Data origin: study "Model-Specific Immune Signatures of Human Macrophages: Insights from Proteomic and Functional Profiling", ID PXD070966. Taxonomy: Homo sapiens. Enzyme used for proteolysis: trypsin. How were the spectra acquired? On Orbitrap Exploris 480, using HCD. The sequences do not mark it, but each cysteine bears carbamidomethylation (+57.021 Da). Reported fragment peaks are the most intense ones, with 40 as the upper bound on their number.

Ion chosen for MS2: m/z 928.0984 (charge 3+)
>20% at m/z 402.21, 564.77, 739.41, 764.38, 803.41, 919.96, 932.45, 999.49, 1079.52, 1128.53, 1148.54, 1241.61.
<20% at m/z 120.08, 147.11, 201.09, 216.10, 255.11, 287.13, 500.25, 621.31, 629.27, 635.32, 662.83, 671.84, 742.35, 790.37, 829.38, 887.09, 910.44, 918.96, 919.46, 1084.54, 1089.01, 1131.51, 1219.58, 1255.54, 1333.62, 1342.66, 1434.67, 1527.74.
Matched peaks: no assignments
Top hit: unassigned
Neutral mass: 2781.273 Da